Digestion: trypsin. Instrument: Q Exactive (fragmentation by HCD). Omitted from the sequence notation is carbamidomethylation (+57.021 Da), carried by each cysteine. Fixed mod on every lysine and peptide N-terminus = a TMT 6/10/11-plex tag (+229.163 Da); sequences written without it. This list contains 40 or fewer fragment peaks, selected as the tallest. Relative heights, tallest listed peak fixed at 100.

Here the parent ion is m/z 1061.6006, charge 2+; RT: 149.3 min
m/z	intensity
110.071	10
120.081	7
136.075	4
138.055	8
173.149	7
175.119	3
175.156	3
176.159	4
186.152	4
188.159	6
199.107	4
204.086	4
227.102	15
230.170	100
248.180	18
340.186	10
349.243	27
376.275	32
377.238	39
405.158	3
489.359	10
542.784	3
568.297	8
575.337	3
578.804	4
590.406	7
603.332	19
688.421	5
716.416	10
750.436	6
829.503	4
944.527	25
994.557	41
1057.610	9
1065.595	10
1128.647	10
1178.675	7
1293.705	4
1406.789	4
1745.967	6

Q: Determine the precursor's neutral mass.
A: 2121.187 Da, the result of (m/z minus 1.00728) times 2.

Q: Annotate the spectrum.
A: y1 376.28, y2 489.36, y3 590.41, y4 750.44, y6 994.56, y7 1065.60, y8 1178.68, y9 1293.71, y10 1406.79, y13 1745.97, b1 377.24, b3 603.33, b4 716.42, b5 829.50, b6 944.53, b7 1057.61, b8 1128.65, a1 349.24, a3 575.34, a4 688.42, int. PE-28 199.11, int. PE 227.10, int. PEI 340.19, int. PFC 405.16, int. PEILD 568.30, immonium F 120.08, cleaved tag 230.17

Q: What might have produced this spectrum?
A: FPEILDLAPFCTLK
Match probability: 0.99

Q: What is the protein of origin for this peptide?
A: Ubiquitin carboxyl-terminal hydrolase 16 (Usp16, Q99LG0), residues 717 to 730.

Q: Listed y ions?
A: y1, y2, y3, y4, y6, y7, y8, y9, y10 and y13.

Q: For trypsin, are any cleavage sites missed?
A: No.